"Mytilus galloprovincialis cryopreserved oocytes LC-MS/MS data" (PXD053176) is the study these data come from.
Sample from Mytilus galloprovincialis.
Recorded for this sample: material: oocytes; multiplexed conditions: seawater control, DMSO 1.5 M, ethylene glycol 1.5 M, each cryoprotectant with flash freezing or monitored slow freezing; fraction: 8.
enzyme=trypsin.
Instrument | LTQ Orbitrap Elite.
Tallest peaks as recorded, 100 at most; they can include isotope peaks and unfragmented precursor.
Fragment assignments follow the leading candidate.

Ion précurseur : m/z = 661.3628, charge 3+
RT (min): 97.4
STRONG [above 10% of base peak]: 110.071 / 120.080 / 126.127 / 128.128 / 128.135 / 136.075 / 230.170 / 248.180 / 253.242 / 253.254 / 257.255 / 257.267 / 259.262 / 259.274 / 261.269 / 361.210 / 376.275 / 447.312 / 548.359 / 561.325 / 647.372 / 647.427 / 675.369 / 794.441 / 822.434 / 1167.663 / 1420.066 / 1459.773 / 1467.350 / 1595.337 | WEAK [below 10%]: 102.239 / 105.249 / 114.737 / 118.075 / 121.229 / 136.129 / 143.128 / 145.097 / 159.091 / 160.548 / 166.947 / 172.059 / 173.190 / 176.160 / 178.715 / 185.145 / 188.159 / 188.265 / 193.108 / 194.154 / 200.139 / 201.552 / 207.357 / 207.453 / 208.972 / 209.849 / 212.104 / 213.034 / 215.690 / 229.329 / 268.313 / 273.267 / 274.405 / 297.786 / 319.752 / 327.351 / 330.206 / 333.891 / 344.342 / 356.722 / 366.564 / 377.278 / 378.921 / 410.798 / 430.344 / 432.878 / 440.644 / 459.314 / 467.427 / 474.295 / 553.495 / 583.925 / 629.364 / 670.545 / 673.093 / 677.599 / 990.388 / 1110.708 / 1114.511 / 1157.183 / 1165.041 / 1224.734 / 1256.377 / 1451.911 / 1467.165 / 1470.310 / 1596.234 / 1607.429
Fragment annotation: 376.28 = y1, 447.31 = y2, 548.36 = y3, 647.43 = y4, 361.21 = b1, 474.30 = b2, 561.33 = b3, 675.37 = b4, 822.43 = b5, 647.37 = a4, 794.44 = a5, 110.07 = Imm-H, 120.08 = Imm-F, 230.17 = cleaved tag, 126.13 = tag reporter, 128.13 = tag reporter, 128.14 = tag reporter, 377.28 = y1 isotope
Best match: [+229.1629]-MISNFHTSTSVTAK[+229.1629], secure, 99%
Mods: a TMT 6/10/11-plex tag on the N-terminus and a TMT 6/10/11-plex tag on K14; Error: -2.2 ppm; Intensity explained: 39%; Backbone bonds with an ion: 9 of 13; Species: Mytilus galloprovincialis; Observed mass: 1981.067 Da